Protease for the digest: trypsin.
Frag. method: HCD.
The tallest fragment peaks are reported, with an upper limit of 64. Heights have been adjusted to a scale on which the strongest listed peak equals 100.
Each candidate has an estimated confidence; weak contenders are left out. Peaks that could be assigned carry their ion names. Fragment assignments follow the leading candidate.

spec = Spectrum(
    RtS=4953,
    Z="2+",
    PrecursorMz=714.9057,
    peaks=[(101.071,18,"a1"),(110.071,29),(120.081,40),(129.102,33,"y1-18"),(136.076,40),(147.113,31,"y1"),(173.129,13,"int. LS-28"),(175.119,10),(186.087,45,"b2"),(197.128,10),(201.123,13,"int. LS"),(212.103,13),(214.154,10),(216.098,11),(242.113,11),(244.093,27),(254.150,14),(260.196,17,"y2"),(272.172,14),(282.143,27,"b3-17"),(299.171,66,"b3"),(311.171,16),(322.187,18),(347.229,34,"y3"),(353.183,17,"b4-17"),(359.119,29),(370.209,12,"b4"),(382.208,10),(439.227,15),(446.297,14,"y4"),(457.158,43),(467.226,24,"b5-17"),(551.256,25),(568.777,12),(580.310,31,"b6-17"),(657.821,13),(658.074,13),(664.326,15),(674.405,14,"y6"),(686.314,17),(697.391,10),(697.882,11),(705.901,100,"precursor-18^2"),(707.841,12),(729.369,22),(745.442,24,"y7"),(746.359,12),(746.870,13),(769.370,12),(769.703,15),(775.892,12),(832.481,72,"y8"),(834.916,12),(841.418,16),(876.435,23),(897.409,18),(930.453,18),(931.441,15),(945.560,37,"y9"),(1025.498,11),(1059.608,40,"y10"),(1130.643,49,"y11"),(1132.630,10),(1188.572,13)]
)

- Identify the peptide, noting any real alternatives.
  QGIANLSAEVVSLK (confidence 0.99)

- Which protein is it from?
  Nuclear factor interleukin-3-regulated protein (NFIL3, Q16649), residues 435 to 448.